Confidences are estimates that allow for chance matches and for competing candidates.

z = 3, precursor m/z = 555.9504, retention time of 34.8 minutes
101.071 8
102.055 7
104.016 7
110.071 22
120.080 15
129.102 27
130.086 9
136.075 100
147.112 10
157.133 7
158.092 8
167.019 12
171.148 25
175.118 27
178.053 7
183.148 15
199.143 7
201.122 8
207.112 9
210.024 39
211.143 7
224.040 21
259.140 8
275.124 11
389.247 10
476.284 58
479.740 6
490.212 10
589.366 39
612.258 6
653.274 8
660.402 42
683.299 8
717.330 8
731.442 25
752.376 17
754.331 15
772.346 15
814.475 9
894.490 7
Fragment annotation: 175.118 = y1 +R | 389.247 = y3 +LT | 476.284 = y4 +S | 589.366 = y5 +L | 660.402 = y6 +A | 731.442 = y7 +A | 894.490 = y8 +Y | 772.346 = b7 | 158.092 = y1-NH3 | 259.140 = y2-NH3 | 612.258 = b5-H2O | 683.299 = b6-H2O | 754.331 = b7-H2O | 102.055 = a1 | 201.122 = int. LS | 136.075 = immonium Y
What it could be:
1. EENKEAAYAALSLTR (99%)
Modifications: none
Formula: C71H116N20O26
Calculated mass: 1664.8370 Da
Backbone bonds with an ion: 7 of 14
Residues whose order the peaks leave open: E1-A7, L13-T14

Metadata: The peptides result from digestion with trypsin. The experiment used Q Exactive HF as its mass spectrometer.